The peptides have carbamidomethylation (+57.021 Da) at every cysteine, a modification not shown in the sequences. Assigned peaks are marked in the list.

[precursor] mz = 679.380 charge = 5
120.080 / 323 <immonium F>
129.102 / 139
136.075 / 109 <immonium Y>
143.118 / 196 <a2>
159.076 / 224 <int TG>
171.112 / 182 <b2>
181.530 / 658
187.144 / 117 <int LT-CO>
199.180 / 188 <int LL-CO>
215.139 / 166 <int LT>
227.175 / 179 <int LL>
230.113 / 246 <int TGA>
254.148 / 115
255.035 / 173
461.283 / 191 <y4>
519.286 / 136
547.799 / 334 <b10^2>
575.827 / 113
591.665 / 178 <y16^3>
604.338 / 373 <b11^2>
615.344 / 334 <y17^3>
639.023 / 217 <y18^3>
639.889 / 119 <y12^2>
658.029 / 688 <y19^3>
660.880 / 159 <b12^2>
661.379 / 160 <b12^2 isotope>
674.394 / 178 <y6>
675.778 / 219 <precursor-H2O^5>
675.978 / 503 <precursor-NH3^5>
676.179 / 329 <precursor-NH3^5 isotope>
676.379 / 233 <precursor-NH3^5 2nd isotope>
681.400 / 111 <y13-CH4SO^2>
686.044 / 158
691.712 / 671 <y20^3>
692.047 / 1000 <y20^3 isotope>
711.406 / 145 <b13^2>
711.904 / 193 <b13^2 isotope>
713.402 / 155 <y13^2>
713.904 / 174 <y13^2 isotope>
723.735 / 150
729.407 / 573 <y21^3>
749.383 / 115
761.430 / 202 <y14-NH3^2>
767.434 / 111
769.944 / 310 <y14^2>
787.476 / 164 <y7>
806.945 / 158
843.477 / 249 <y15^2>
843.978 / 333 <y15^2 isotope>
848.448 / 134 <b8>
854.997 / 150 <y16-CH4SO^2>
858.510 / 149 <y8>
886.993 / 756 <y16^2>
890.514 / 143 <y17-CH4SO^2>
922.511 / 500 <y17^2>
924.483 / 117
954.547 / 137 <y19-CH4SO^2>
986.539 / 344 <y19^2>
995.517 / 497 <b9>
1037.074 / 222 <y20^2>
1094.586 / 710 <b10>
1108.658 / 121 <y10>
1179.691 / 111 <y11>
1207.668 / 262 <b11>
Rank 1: AVLSKEYGFVLLTGAASFIM[+15.9949]VAHLAINVSKAR (confidence 0.99)
Modifications: oxidation on M20
Formula: C156H254N40O42S
Backbone bonds with an ion: 20 of 31
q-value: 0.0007
Order not shown by the fragments: A1-V2, L3-G8, H23-L24, N27-V28, S29-R32

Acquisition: Species: Homo sapiens. The study improves an in vivo crosslinking mass spectrometry workflow using the azide-tagged crosslinker DSBSO, combining affinity enrichment on DBCO magnetic beads with size exclusion chromatography to map protein-protein interactions. Whole K562 cells or their nuclear extracts were crosslinked in replicates, and several SEC fractions per sample were analysed by LC-MS. Sample conditions: strain: K562; material: whole cells; treatment: in vivo crosslinking with DSBSO; dose: 2 mM DSBSO; extract: DBCO bead affinity enrichment of crosslinked peptides, size exclusion fractionation; fraction: SEC fraction 9. Proteins were subjected to digestion with trypsin. Precursors were fragmented using HCD; instrument: Orbitrap Eclipse.